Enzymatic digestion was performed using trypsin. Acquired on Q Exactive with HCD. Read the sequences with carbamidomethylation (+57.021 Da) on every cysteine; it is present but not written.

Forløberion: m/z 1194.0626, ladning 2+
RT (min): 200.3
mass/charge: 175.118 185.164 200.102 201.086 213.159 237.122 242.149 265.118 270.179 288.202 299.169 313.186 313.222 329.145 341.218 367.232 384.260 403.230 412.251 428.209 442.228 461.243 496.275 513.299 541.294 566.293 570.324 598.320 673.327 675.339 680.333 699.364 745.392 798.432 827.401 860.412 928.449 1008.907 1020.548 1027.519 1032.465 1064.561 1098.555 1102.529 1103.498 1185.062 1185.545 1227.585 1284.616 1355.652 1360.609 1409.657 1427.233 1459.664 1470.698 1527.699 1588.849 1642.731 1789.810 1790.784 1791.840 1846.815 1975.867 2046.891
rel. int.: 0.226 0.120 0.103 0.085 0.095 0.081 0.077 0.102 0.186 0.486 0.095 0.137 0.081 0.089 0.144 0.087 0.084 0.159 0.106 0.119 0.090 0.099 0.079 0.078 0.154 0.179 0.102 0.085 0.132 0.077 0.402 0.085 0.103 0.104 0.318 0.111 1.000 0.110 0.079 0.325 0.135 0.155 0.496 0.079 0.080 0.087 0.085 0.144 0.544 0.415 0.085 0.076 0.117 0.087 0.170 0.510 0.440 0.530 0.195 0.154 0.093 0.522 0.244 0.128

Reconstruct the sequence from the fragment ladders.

The precursor ion at m/z 1194.0626 carries charge 2+, so its neutral mass is 2386.111 Da.

y ladder from the C-terminus, baseline water + proton = 19.018:
y1 175.118: +156.100 = R
y2 288.202: +113.084 = L/I
y3 403.230: +115.028 = D
y4 566.293: +163.063 = Y
y5 680.333: +114.040 = N
y6 827.401: +147.068 = F
y7 928.449: +101.048 = T
y8 1027.519: +99.070 = V
y9 1098.555: +71.036 = A
y10 1227.585: +129.030 = E
y11 1284.616: +57.031 = G
y12 1355.652: +71.036 = A
y14 1527.699: +172.047 = a gap consistent with D + G
y15 1642.731: +115.032 = D
y16 1789.810: +147.079 = F
y17 1846.815: +57.005 = G
y18 1975.867: +129.052 = E
y19 2046.891: +71.024 = A
Subtract the last y ion from the whole peptide (MH+): 340.23 = a gap, not read here

b ions, from the N-terminus, starting at a proton (1.007):
b2 213.159: +212.152 = a gap consistent with L/I + V
b3 270.179: +57.020 = G
b4 341.218: +71.039 = A
b5 412.251: +71.033 = A
b6 541.294: +129.043 = E
b7 598.320: +57.026 = G
b8 745.392: +147.072 = F
b9 860.412: +115.020 = D
b11 1032.465: +172.053 = a gap consistent with D + G
b12 1103.498: +71.033 = A
b? 1360.609: +257.111 = a gap consistent with A + W, or E + Q
b? 1459.664: +99.055 = V

What the steps support is {212.152}GAAEGFD{172.053}AGEAVTFNYDLR; they leave the rest open. L = Leu or Ile.

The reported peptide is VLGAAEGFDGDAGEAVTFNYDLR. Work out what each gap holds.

VL accounts for the 212.152 gap (calc. 212.152).
GD accounts for the 172.053 gap (calc. 172.048).
Peptide mass: 2386.108 Da (calculated).

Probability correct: 0.99
Annotation: 175.118 y1, 185.164 a2, 200.102 internal GAA, 201.086 internal AE, 213.159 b2, 242.149 internal LGA, 270.179 b3, 288.202 y2, 313.186 internal LGAA, 313.222 a4, 329.145 internal GAAE, 341.218 b4, 384.260 a5, 403.230 y3, 412.251 b5, 513.299 a6, 541.294 b6, 566.293 y4, 570.324 a7, 598.320 b7, 680.333 y5, 745.392 b8, 827.401 y6, 860.412 b9, 928.449 y7, 1027.519 y8, 1032.465 b11, 1098.555 y9, 1103.498 b12, 1185.062 precursor-H2O 2+, 1185.545 precursor-NH3 2+, 1227.585 y10, 1284.616 y11, 1355.652 y12, 1360.609 b15, 1459.664 b16, 1527.699 y14, 1642.731 y15, 1789.810 y16, 1846.815 y17, 1975.867 y18, 2046.891 y19